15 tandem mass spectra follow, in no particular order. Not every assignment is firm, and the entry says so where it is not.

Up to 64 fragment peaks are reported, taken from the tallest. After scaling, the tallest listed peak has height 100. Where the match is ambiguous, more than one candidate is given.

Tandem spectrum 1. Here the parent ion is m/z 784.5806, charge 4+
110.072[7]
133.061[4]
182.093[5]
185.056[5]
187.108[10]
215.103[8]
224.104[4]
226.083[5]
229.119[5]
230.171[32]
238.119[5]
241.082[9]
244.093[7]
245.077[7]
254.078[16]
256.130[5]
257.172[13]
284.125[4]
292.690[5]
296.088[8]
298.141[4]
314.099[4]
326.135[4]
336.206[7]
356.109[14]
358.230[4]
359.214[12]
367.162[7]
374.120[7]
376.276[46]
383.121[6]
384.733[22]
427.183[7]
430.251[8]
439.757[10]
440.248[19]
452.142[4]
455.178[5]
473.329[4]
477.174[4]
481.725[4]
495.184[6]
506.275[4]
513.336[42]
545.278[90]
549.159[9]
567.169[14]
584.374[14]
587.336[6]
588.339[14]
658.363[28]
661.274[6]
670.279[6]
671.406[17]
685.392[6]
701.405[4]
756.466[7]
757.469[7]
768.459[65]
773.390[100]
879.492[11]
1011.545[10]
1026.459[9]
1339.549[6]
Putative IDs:
1) (tmt)-EADIDSS(ph)DES(ph)DVEEDVDQPSAHK(tmt) | 50%
2) (tmt)-EADIDS(ph)S(ph)DESDVEEDVDQPSAHK(tmt) | 25%
3) (tmt)-EADIDS(ph)SDES(ph)DVEEDVDQPSAHK(tmt) | 20%
These differ only in where the modification sits.
Fragment annotation under the best match:
110.072: immonium H
187.108: int DV-CO
215.103: int DV
229.119: int DI
230.171: tag ion
238.119: int PSA-H2O
244.093: int DQ
245.077: int DE
256.130: int PSA
257.172: y2 2+
292.690: y3 2+
336.206: y4 2+
356.109: int EED-H2O
359.214: b1
374.120: int EED
376.276: y1
384.733: y5 2+
430.251: b2
439.757: y6-H2O 2+
440.248: y6-NH3 2+
506.275: y7 2+
513.336: y2
545.278: b3
584.374: y3
658.363: b4
671.406: y4
768.459: y5
773.390: b5
879.492: y6-NH3
1011.545: y7

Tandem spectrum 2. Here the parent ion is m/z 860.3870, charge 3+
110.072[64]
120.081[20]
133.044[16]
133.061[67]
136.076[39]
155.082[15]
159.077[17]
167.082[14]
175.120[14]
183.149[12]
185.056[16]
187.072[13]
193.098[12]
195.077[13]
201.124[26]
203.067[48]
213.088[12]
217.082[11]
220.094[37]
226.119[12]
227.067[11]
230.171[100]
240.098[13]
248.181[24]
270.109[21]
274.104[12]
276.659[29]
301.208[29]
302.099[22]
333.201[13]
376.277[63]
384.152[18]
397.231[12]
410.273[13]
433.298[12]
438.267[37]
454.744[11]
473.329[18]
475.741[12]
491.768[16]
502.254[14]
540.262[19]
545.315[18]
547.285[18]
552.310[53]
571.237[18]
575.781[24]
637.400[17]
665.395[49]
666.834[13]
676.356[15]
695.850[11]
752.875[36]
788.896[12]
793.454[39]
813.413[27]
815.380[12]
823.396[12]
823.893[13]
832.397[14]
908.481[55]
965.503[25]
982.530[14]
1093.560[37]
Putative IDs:
1) (tmt)-AHNLQDGQLS(ph)DTGDLGEDIASN | 85%
2) (tmt)-AHNLQDGQLSDT(ph)GDLGEDIASN | 10%
These differ only in where the modification sits.
Monoisotopic mass: 2578.1387 Da | Matched intensity: 56% | Cleavages seen: 10 of 21
Fragment annotation under the best match:
110.072: immonium H
133.061: y1
159.077: int TG
187.072: int GE
203.067: y2-NH3
217.082: int DT
220.094: y2
230.171: tag ion
274.104: y3-NH3
276.659: b3 2+
301.208: b1
302.099: int GED
333.201: b4 2+
397.231: b5 2+
410.273: a2
438.267: b2
454.744: b6 2+
547.285: b8 2+
552.310: b3
637.400: a4
665.395: b4
695.850: b11-H3PO4 2+
793.454: b5
832.397: b14-H3PO4 2+
908.481: b6
965.503: b7
1093.560: b8

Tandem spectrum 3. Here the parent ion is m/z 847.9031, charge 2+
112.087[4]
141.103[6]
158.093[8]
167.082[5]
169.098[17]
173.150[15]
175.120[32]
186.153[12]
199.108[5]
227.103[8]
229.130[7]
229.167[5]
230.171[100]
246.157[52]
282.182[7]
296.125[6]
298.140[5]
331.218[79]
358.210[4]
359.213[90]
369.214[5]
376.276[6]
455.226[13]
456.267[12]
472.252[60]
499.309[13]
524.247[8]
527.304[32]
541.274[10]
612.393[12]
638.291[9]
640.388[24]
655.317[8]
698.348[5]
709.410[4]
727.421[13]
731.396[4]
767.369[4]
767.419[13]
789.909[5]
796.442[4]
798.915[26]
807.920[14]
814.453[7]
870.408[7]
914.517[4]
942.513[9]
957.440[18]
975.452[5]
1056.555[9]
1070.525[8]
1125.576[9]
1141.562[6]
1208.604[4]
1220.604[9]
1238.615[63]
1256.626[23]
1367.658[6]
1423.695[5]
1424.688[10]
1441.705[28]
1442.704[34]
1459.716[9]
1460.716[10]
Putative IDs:
1) (tmt)-EPAISSQNS(ph)PEAR | 99%
Monoisotopic mass: 1693.7875 Da | Matched intensity: 76% | Cleavages seen: 11 of 12
Fragment annotation:
112.087: immonium R-NH3
141.103: int PA-CO
158.093: y1-NH3
169.098: int PA
175.120: y1
199.108: int PE-CO
227.103: int PE
229.130: y2-NH3
230.171: tag ion
246.157: y2
282.182: int PAI
298.140: int PEA
331.218: a1
359.213: b1
369.214: int PAIS
455.226: y4-NH3
456.267: b2
472.252: y4
499.309: a3
527.304: b3
541.274: y5-H3PO4
612.393: a4
640.388: b4
655.317: y6-H3PO4
709.410: b5-H2O
727.421: b5
796.442: b6-H2O
798.915: parent-H3PO4 2+
814.453: b6
870.408: y8-H3PO4
914.517: a7
942.513: b7
957.440: y9-H3PO4
1056.555: b8
1070.525: y10-H3PO4
1125.576: b9-H3PO4
1141.562: y11-H3PO4
1238.615: y12-H3PO4

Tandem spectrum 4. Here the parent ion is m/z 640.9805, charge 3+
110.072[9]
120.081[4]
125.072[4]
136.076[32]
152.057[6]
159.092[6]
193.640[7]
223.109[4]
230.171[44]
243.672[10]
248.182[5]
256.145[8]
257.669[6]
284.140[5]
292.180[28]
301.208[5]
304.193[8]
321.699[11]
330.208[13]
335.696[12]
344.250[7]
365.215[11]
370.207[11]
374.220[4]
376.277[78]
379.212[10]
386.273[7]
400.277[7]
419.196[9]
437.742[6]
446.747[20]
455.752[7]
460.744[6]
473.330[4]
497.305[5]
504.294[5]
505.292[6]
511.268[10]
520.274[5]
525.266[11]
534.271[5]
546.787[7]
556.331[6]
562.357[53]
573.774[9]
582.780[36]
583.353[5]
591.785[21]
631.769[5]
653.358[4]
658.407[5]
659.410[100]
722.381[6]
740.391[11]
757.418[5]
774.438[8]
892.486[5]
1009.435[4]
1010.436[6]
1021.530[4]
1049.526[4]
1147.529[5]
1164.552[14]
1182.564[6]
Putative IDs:
1) (tmt)-RQS(ph)SSYEDPWK(tmt) | 95%
Monoisotopic mass: 1919.9184 Da | Matched intensity: 67% | Cleavages seen: 6 of 10
Fragment annotation:
136.076: immonium Y
159.092: immonium W
193.640: b1 2+
230.171: tag ion
256.145: int PW-CO
257.669: b2 2+
284.140: int PW
292.180: b3-H3PO4 2+
321.699: y3-NH3 2+
330.208: y3 2+
335.696: b4-H3PO4 2+
376.277: y1
379.212: b5-H3PO4 2+
386.273: b1
419.196: b5-H2O 2+
460.744: b6-H3PO4 2+
497.305: b2-NH3
525.266: b7-H3PO4 2+
562.357: y2
582.780: b8-H3PO4 2+
583.353: b3-H3PO4
631.769: b8 2+
659.410: y3
757.418: b5-H3PO4
774.438: y4
1049.526: b7-H3PO4
1164.552: b8-H3PO4

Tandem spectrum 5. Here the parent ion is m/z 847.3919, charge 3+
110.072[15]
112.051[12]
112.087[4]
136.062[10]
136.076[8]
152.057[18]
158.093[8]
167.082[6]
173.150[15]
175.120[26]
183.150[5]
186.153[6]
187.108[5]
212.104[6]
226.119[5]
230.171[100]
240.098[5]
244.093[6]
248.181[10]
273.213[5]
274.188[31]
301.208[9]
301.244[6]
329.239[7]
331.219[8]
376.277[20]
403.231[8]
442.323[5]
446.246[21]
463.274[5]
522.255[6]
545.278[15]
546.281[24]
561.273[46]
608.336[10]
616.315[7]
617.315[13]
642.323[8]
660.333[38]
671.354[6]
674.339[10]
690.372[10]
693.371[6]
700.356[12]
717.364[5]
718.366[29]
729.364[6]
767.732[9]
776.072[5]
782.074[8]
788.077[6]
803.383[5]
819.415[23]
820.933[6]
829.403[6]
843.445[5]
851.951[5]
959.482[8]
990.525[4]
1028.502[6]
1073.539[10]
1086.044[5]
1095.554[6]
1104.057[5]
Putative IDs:
1) (tmt)-TDDVS(ph)EK(tmt)TS(ph)LADQEEVR | 90%
2) (tmt)-TDDVS(ph)EK(tmt)T(ph)SLADQEEVR | 5%
These differ only in where the modification sits.
Monoisotopic mass: 2539.1498 Da | Matched intensity: 37% | Cleavages seen: 7 of 16
Fragment annotation under the best match:
112.087: immonium R-NH3
158.093: y1-NH3
175.120: y1
230.171: tag ion
274.188: y2
331.219: b1
403.231: y3
446.246: b2
561.273: b3
608.336: b7-H3PO4 2+
729.364: b5-H3PO4
959.482: y8
1028.502: y9-H3PO4

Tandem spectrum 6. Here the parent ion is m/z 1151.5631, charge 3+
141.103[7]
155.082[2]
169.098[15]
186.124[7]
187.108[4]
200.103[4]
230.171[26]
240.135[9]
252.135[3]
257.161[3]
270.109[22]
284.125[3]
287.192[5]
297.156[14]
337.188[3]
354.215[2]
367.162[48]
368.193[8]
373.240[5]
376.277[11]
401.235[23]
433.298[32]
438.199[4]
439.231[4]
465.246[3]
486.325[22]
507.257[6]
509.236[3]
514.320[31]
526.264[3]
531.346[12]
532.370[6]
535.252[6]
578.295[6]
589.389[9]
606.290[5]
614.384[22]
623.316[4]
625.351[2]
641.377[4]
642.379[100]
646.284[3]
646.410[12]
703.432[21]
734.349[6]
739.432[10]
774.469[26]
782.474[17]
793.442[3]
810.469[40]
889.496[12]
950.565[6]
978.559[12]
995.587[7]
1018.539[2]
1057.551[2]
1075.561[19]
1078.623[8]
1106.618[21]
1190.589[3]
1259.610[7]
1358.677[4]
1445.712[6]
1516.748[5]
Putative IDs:
1) (tmt)-GNLQPAPAQPPGDPAAQAS(ph)VSNGEDAGGGVGK(tmt) | 60%
2) (tmt)-GNLQPAPAQPPGDPAAQASVS(ph)NGEDAGGGVGK(tmt) | 25%
These differ only in where the modification sits.
Fragment annotation under the best match:
141.103: int PA-CO
155.082: int PG
169.098: int PA
187.108: int VS
200.103: int AQ
230.171: tag ion
240.135: int APA
252.135: int PPG
270.109: int PGD
284.125: int DPA
287.192: b1
297.156: int QPA
337.188: int PAPA
367.162: int PPGD
368.193: int APAQ
373.240: a2
376.277: y1
401.235: b2
433.298: y2
438.199: int PGDPA
439.231: int PAAQA
465.246: int PAPAQ
486.325: a3
509.236: int PGDPAA
514.320: b3
532.370: y3
535.252: int PPGDPA
589.389: y4
614.384: a4
625.351: b4-NH3
642.379: b4
646.410: y5
703.432: y6
739.432: b5
774.469: y7
782.474: a6
793.442: b6-NH3
810.469: b6
889.496: y8
950.565: a8
978.559: b8
1018.539: y9
1057.551: y10-H2O
1075.561: y10
1078.623: a9
1106.618: b9
1259.610: y12-NH3
1358.677: y13-NH3

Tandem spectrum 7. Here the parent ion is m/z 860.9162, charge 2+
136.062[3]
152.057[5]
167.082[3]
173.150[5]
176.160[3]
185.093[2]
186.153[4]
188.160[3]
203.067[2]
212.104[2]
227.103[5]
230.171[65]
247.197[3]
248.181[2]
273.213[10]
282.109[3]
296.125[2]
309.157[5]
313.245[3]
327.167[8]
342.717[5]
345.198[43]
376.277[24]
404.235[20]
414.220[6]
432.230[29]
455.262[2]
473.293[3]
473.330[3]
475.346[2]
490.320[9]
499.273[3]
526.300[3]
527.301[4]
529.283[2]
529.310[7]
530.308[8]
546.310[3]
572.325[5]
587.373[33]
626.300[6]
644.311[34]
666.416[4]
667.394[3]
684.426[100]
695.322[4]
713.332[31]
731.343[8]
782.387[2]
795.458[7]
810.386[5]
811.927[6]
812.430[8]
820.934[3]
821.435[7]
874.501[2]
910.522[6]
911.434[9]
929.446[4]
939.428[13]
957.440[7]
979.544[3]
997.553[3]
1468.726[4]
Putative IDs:
1) (tmt)-DSPDS(ph)PEPPNK(tmt) | 99%
Monoisotopic mass: 1719.8122 Da | Matched intensity: 76% | Cleavages seen: 9 of 10
Fragment annotation:
167.082: int SP-H2O
185.093: int SP
212.104: int PN
227.103: int PE
230.171: tag ion
309.157: int PPN
345.198: b1
376.277: y1
404.235: a2
414.220: b2-H2O
432.230: b2
473.293: y2-NH3
490.320: y2
529.283: b3
587.373: y3
626.300: b4-H2O
644.311: b4
666.416: y4-H2O
667.394: y4-NH3
684.426: y4
713.332: b5-H3PO4
795.458: y5-H2O
810.386: b6-H3PO4
811.927: parent-H3PO4 2+
812.430: parent-H3PO4 2+ isotope
910.522: y6
939.428: b7-H3PO4
979.544: y7-H3PO4

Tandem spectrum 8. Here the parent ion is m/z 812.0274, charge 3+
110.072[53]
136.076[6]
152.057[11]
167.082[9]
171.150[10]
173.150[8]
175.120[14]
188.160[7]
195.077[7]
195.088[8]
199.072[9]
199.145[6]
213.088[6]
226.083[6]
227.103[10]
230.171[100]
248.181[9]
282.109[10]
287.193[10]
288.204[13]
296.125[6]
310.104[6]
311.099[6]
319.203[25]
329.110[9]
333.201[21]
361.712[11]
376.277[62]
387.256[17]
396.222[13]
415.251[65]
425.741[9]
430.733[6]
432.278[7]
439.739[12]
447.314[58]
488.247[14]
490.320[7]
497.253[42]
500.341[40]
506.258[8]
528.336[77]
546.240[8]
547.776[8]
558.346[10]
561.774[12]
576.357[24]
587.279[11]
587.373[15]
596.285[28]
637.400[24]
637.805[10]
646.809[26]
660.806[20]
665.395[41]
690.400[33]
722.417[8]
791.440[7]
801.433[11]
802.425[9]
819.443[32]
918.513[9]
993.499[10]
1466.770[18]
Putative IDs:
1) (tmt)-GQLHGS(ph)SDES(ph)EVENEAK(tmt) | 90%
2) (tmt)-GQLHGSS(ph)DES(ph)EVENEAK(tmt) | 5%
These differ only in where the modification sits.
Monoisotopic mass: 2433.0504 Da | Matched intensity: 69% | Cleavages seen: 12 of 16
Fragment annotation under the best match:
110.072: immonium H
195.088: int HG
230.171: tag ion
287.193: b1
333.201: b4 2+
361.712: b5 2+
376.277: y1
387.256: a2
396.222: b6-H3PO4 2+
415.251: b2
439.739: b7-H3PO4 2+
447.314: y2
497.253: b8-H3PO4 2+
500.341: a3
528.336: b3
546.240: b8 2+
558.346: y3-H2O
561.774: b9-H3PO4 2+
576.357: y3
637.400: a4
665.395: b4
690.400: y4
722.417: b5
791.440: b6-H3PO4
801.433: y5-H2O
802.425: y5-H2O isotope
819.443: y5
918.513: y6
993.499: b8-H3PO4

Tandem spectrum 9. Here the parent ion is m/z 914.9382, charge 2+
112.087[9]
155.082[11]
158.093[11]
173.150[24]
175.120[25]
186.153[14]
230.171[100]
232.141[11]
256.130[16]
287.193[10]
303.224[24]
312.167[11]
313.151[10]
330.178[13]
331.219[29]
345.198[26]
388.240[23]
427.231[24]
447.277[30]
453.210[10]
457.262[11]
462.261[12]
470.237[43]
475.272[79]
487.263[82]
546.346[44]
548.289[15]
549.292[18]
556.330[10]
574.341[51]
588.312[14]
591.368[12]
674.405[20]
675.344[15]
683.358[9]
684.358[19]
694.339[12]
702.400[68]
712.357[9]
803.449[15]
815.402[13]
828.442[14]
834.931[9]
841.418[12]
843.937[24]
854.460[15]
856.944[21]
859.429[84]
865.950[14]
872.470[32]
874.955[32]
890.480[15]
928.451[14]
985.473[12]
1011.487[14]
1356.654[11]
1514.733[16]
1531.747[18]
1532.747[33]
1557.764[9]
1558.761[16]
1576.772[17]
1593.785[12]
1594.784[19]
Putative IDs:
1) (tmt)-TGSVQTS(ph)PSSTPGTGR | 80%
2) (tmt)-TGSVQTSPS(ph)STPGTGR | 15%
These differ only in where the modification sits.
Fragment annotation under the best match:
112.087: immonium R-NH3
155.082: int PG
158.093: y1-NH3
175.120: y1
230.171: tag ion
232.141: y2
256.130: int TPG
303.224: a1
313.151: int PGTG
331.219: b1
388.240: b2
447.277: a3
457.262: b3-H2O
470.237: y5-NH3
475.272: b3
487.263: y5
546.346: a4
556.330: b4-H2O
574.341: b4
588.312: y6
674.405: a5
675.344: y7
702.400: b5
803.449: b6
841.418: y9-H2O
859.429: y9
865.950: parent-H3PO4 2+
872.470: b7-H3PO4
928.451: y10-H3PO4

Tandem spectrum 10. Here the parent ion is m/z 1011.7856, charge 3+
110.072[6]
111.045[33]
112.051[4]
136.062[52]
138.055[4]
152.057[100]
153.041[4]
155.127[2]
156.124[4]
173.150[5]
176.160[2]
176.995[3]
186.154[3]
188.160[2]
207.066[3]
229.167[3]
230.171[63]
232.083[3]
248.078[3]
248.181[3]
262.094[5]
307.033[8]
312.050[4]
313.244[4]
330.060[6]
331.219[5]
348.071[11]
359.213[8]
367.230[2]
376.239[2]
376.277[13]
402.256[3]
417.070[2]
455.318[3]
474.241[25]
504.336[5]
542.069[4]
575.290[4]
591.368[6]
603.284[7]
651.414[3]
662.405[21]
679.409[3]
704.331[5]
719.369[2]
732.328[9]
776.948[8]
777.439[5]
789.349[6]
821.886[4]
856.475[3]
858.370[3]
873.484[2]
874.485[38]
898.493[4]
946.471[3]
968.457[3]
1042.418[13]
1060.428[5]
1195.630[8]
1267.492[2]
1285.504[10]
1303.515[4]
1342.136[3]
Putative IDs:
1) (tmt)-EDEEGS(ph)S(ph)DGADK(tmt)PSHPDASQK(tmt) | 95%
Monoisotopic mass: 3032.3258 Da | Matched intensity: 43% | Cleavages seen: 14 of 20
Fragment annotation:
110.072: immonium H
230.171: tag ion
331.219: a1
359.213: b1
376.277: y1
474.241: b2
504.336: y2
575.290: a3
591.368: y3
603.284: b3
662.405: y4
679.409: int K(tmt)PSH
704.331: a4
732.328: b4
776.948: y10 2+
777.439: y5
789.349: b5
856.475: y6-H2O
858.370: b6-H3PO4
874.485: y6
898.493: y13 2+
1195.630: y9

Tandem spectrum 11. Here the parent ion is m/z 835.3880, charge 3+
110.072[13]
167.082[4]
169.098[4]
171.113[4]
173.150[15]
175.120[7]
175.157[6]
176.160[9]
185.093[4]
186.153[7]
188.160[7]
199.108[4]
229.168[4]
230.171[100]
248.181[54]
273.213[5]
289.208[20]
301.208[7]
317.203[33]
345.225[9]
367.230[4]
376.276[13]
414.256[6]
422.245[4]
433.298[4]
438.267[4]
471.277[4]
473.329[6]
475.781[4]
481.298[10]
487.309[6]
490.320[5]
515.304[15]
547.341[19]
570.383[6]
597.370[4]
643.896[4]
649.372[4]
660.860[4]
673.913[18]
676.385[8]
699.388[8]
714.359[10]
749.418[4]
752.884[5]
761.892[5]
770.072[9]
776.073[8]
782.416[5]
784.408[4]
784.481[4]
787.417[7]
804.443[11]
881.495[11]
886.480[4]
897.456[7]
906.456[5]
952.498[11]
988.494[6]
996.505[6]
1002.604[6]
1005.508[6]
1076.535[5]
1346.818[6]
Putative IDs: unidentified

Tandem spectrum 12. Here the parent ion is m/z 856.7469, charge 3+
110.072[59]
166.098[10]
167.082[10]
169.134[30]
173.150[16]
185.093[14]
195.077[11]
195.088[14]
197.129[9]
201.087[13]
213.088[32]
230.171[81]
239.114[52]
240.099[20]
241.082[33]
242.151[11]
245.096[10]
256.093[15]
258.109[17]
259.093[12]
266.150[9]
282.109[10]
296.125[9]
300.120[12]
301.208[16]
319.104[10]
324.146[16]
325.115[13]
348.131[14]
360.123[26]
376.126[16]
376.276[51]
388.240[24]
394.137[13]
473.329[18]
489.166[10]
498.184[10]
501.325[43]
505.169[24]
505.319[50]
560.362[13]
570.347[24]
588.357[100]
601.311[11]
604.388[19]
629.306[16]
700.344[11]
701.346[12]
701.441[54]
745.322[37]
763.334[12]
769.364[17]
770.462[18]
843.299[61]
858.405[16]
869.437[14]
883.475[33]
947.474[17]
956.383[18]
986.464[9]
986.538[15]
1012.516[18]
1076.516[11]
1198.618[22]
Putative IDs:
1) (tmt)-ASLSPM(ox)DEPVPDSES(ph)PVEK(tmt) | 98%
Monoisotopic mass: 2567.2120 Da | Matched intensity: 47% | Cleavages seen: 10 of 18
Fragment annotation:
230.171: tag ion
282.109: int PDS-H2O
300.120: int PDS
301.208: b1
360.123: int PM(ox)D
376.276: y1
388.240: b2
473.329: a3
489.166: int PM(ox)DE
501.325: b3
505.319: y2
560.362: a4
570.347: b4-H2O
588.357: b4
604.388: y3
701.441: y4
770.462: y5-H3PO4
883.475: b7-CH4SO
947.474: b7
986.538: y7-H3PO4
1012.516: b8-CH4SO
1076.516: b8
1198.618: y9-H3PO4

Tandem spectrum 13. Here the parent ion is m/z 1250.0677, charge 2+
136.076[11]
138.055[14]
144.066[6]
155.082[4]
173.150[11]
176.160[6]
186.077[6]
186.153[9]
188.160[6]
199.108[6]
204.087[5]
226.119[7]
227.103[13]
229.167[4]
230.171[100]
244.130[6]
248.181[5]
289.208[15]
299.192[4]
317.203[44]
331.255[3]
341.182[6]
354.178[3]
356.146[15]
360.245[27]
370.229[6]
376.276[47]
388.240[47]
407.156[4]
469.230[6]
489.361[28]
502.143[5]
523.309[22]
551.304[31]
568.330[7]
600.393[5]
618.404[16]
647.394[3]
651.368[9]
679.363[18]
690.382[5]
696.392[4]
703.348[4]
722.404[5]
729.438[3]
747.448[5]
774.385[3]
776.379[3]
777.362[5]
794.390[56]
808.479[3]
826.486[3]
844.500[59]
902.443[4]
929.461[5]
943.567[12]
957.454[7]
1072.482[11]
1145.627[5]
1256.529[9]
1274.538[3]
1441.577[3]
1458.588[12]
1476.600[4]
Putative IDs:
1) (tmt)-SAYQDYDS(ph)DSDVPEELK(tmt) | 90%
2) (tmt)-SAYQDYDSDS(ph)DVPEELK(tmt) | 5%
These differ only in where the modification sits.
Monoisotopic mass: 2498.1144 Da | Matched intensity: 81% | Cleavages seen: 14 of 16
Fragment annotation under the best match:
136.076: immonium Y
199.108: int PE-CO
227.103: int PE
230.171: tag ion
289.208: a1
317.203: b1
356.146: int PEE
360.245: a2
370.229: b2-H2O
376.276: y1
388.240: b2
407.156: int YQD
469.230: int PEEL
489.361: y2
523.309: a3
551.304: b3
600.393: y3-H2O
618.404: y3
651.368: a4
679.363: b4
729.438: y4-H2O
747.448: y4
776.379: b5-H2O
777.362: b5-NH3
794.390: b5
826.486: y5-H2O
844.500: y5
929.461: a6
943.567: y6
957.454: b6
1072.482: b7
1145.627: y8
1256.529: b9-H3PO4
1458.588: b11-H3PO4

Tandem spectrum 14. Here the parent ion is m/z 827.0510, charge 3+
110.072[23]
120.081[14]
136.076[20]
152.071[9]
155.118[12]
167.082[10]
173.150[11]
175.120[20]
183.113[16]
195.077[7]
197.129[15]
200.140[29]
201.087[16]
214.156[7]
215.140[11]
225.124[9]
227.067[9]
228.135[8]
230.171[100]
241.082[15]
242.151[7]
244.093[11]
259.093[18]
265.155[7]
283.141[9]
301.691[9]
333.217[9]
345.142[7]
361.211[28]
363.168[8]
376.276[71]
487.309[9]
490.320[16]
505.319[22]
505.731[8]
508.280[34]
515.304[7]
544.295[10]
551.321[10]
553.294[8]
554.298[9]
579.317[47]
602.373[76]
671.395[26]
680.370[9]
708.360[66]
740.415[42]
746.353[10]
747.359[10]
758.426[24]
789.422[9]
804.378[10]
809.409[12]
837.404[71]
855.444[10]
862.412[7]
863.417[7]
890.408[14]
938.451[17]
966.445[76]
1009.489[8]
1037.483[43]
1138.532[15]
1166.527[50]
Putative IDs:
1) (tmt)-MFAEEEAELTQDSS(ph)PEK(tmt) | 90%
2) (tmt)-MFAEEEAELTQDS(ph)SPEK(tmt) | 10%
These differ only in where the modification sits.
Monoisotopic mass: 2478.1279 Da | Matched intensity: 70% | Cleavages seen: 11 of 16
Fragment annotation under the best match:
120.081: immonium F
197.129: int LT-H2O
201.087: int AE
215.140: int LT
230.171: tag ion
241.082: int EE-H2O
244.093: int QD
259.093: int EE
301.691: y3 2+
333.217: a1
345.142: int TQD
361.211: b1
376.276: y1
487.309: y2-H2O
505.319: y2
508.280: b2
551.321: a3
579.317: b3
602.373: y3
671.395: y4-H3PO4
680.370: a4
708.360: b4
758.426: y5-H3PO4
809.409: a5
837.404: b5
938.451: a6
966.445: b6
1009.489: a7
1037.483: b7
1138.532: a8
1166.527: b8

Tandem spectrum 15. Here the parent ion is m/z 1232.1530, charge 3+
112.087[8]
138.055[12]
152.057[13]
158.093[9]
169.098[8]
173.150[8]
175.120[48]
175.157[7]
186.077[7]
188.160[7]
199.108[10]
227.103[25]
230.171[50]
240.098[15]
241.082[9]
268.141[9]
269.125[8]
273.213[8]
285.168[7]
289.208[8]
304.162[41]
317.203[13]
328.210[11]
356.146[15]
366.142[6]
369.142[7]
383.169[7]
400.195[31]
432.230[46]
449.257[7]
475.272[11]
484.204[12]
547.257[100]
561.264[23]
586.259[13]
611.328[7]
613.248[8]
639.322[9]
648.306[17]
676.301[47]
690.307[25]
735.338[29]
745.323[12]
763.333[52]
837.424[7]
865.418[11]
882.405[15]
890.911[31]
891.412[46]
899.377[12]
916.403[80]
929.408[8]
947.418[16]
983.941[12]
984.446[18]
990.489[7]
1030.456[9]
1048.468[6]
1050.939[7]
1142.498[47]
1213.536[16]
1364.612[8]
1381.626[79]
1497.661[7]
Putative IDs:
1) (tmt)-SDDESPSTS(ph)S(ph)GSSDADQRDPAAPEPEEQEER | 20%
2) (tmt)-SDDESPSTS(ph)SGSS(ph)DADQRDPAAPEPEEQEER | 15%
3) (tmt)-SDDESPSTS(ph)SGS(ph)SDADQRDPAAPEPEEQEER | 15%
4) (tmt)-SDDESPSTSS(ph)GSS(ph)DADQRDPAAPEPEEQEER | 15%
5) other | 35%
These differ only in where the modification sits.
Fragment annotation under the best match:
112.087: immonium R-NH3
158.093: y1-NH3
169.098: int PA
175.120: y1
199.108: int PE-CO
227.103: int PE
230.171: tag ion
285.168: int QR
289.208: a1
304.162: y2
317.203: b1
356.146: int EPE
400.195: int DQR
432.230: b2
484.204: int PEEQ
547.257: b3
561.264: y4
613.248: int PEEQE
648.306: a4
676.301: b4
690.307: y5
735.338: a5
745.323: b5-H2O
763.333: b5
882.405: y15-NH3 2+
890.911: y15 2+
891.412: y15 2+ isotope
899.377: y7-NH3
916.403: y7
929.408: b7-H2O
947.418: b7
983.941: y17 2+
984.446: y17 2+ isotope
1030.456: b8-H2O
1048.468: b8
1142.498: y9
1213.536: y10
1364.612: y12-NH3
1381.626: y12

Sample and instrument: Material from Mus musculus was analysed.